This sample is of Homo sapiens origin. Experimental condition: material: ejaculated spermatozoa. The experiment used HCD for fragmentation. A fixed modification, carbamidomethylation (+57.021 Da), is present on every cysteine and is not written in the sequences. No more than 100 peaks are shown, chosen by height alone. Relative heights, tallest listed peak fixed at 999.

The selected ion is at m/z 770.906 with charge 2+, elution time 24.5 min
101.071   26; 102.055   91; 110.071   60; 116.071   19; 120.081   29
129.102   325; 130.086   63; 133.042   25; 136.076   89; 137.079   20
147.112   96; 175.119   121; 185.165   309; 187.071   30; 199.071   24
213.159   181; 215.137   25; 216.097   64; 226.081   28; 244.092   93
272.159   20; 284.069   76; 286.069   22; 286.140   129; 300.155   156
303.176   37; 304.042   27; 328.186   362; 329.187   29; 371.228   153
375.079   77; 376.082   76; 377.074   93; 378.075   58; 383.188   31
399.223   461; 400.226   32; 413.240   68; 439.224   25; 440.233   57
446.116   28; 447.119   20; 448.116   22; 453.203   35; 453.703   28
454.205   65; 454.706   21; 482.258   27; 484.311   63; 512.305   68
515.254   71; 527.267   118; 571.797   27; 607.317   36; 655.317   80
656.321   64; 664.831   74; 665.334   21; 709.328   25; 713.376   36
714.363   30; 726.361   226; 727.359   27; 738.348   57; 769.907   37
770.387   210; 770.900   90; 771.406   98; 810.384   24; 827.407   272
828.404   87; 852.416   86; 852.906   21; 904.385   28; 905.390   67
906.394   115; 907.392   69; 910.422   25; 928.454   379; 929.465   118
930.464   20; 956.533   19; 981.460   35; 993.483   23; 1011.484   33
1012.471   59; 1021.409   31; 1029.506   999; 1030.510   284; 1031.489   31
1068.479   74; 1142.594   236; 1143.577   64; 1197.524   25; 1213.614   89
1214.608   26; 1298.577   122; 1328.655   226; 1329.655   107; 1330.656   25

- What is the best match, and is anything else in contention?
  * IVDAITTTAQSHQR: near certain

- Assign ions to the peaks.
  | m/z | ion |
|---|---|
| 175.119 | y1 |
| 303.176 | y2 |
| 440.233 | y3 |
| 527.267 | y4 |
| 655.317 | y5 |
| 726.361 | y6 |
| 827.407 | y7 |
| 928.454 | y8 |
| 1029.506 | y9 |
| 515.254 | y9^2 |
| 1142.594 | y10 |
| 571.797 | y10^2 |
| 1213.614 | y11 |
| 607.317 | y11^2 |
| 1328.655 | y12 |
| 664.831 | y12^2 |
| 714.363 | y13^2 |
| 213.159 | b2 |
| 328.186 | b3 |
| 399.223 | b4 |
| 512.305 | b5 |
| 709.328 | y6-17 |
| 810.384 | y7-17 |
| 1011.484 | y9-18 |
| 1012.471 | y9-17 |
| 185.165 | a2 |
| 371.228 | a4 |
| 484.311 | a5 |
| 770.900 | precursor^2 |
| 187.071 | internal DA |
| 215.137 | internal IT |
| 216.097 | internal QS |
| 286.140 | internal VDA |
| 300.155 | internal DAI |
| 101.071 | immonium Q |
| 110.071 | immonium H |
| 329.187 | b3 M+1 |
| 400.226 | b4 M+1 |
| 656.321 | y5 M+1 |
| 665.334 | y12^2 M+1 |
| 727.359 | y6 M+1 |
| 771.406 | precursor^2 M+1 |
| 828.404 | y7 M+1 |
| 929.465 | y8 M+1 |
| 930.464 | y8 M+2 |
| 1030.510 | y9 M+1 |
| 1214.608 | y11 M+1 |
| 1329.655 | y12 M+1 |
| 1330.656 | y12 M+2 |

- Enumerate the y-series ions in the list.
  y1, y2, y3, y4, y5, y6, y7, y8, y9, y10, y11, y12 and y13.